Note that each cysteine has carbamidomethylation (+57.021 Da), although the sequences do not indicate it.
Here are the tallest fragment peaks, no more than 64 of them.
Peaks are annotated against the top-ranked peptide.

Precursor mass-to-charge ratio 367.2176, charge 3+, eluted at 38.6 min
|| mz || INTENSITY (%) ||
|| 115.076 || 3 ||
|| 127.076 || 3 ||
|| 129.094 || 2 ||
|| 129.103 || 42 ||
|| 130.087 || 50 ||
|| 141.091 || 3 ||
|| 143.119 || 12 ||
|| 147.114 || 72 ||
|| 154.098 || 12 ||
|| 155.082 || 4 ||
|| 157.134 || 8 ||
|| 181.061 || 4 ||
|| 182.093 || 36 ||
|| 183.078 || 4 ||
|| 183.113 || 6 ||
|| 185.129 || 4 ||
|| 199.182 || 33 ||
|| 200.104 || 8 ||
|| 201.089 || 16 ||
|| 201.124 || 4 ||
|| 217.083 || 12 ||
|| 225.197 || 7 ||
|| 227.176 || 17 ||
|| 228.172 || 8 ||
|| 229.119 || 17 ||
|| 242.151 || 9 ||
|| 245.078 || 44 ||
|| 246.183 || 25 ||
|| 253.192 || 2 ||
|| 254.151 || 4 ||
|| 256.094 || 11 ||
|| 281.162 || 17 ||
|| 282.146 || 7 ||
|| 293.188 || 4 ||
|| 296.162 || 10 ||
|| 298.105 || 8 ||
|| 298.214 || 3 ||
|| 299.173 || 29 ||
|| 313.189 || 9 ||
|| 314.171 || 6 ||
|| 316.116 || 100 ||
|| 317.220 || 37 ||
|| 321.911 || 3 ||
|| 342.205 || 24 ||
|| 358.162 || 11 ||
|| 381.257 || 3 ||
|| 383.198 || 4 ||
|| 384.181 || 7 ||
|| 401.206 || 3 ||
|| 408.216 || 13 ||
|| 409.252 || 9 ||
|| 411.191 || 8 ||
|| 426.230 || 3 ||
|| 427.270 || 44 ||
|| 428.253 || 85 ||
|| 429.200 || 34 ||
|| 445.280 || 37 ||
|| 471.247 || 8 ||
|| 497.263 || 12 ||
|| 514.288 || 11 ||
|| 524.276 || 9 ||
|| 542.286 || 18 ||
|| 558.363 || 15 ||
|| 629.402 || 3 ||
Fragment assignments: y1 (147.114) | y2 (246.183) | y3 (317.220) | y4 (445.280) | y5 (558.363) | y6 (629.402) | b2 (227.176) | b3 (342.205) | b4 (471.247) | b5 (542.286) | y1-H2O (129.103) | y1-NH3 (130.087) | y2-H2O (228.172) | y4-H2O (427.270) | y4-NH3 (428.253) | b5-H2O (524.276) | a2 (199.182) | a5 (514.288) | int(AI-CO) (157.134) | int(EA-H2O) (183.078) | int(AI) (185.129) | int(QA) (200.104) | int(EA) (201.089) | int(LD-CO) (201.124) | int(DE-CO) (217.083) | int(LD) (229.119) | int(IQ) (242.151) | int(DE) (245.078) | int(EAI-H2O) (296.162) | int(DEA-H2O) (298.105) | int(QAV) (299.173) | int(AIQ) (313.189) | int(EAI) (314.171) | int(DEA) (316.116) | int(LDE) (358.162) | int(LDEA) (429.200)
Best hit: LLDEAIQAVK
Estimated confidence: 99%
Formula: C49H86N12O16; Calculated mass: 1098.6285 Da; Intensity explained: 81%; Bond coverage: 8 of 9; Organism: Homo sapiens; Residues whose order the peaks leave open: none

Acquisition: Biological source: Homo sapiens. Cleaved with trypsin. Peptide fragmentation: HCD.